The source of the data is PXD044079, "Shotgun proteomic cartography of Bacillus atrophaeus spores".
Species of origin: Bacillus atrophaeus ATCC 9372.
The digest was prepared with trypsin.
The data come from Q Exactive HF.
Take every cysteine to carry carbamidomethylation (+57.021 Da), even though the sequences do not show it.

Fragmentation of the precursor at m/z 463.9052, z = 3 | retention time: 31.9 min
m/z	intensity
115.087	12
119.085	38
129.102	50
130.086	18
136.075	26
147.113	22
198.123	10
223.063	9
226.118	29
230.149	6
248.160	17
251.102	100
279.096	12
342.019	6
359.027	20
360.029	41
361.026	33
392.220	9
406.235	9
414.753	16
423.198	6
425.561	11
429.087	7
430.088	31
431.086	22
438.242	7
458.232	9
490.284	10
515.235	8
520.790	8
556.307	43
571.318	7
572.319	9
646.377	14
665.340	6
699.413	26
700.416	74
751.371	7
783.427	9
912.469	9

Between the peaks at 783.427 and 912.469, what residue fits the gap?
Gap 129.042: glutamate (E), residue mass 129.043.

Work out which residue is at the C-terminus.
Lysine (K)

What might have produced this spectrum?
DYAKEHGVEITK 99%

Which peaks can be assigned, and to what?
y1 (147.113) | y2 (248.160) | y4 (490.284) | y6 (646.377) | y7 (783.427) | y7(2+) (392.220) | y8 (912.469) | y9(2+) (520.790) | y10(2+) (556.307) | y11(3+) (425.561) | b2 (279.096) | b9(2+) (515.235) | y1-H2O (129.102) | y1-NH3 (130.086) | y2-H2O (230.149) | y5-NH3 (572.319) | a2 (251.102) | parent-NH3(3+) (458.232) | internal EHGV (423.198) | Imm-Y (136.075)